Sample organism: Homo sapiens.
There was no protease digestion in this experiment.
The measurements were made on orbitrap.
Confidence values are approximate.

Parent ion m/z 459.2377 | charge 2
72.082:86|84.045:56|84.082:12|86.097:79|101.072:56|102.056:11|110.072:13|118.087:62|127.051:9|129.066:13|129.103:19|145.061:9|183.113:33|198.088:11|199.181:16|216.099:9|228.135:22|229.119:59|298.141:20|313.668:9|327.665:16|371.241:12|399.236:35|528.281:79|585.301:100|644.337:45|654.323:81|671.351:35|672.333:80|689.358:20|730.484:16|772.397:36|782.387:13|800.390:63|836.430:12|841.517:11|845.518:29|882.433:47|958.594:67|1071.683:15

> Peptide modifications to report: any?
No, none to report.

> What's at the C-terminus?
Valine (V).

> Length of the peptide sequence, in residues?
Number of residues: 8.

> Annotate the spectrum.
118.087 → y1 +V
399.236 → b3 +REI
528.281 → b4 +E
585.301 → b5 +G
672.333 → b6 +S
800.390 → b7 +Q
228.135 → y2-H2O
229.119 → y2-NH3
654.323 → b6-H2O
327.665 → b6-H2O++
782.387 → b7-H2O
371.241 → a3
644.337 → a6
772.397 → a7
127.051 → internal-GS-H2O
145.061 → internal-GS
198.088 → internal-SQ-H2O
216.099 → internal-SQ
72.082 → immonium V
84.045 → immonium E-H2O
86.097 → immonium L/I
101.072 → immonium Q
102.056 → immonium E

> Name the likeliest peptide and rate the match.
REIEGSQV, 98%

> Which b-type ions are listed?
b3, b4, b5, b6 and b7.

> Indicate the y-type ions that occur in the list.
y1.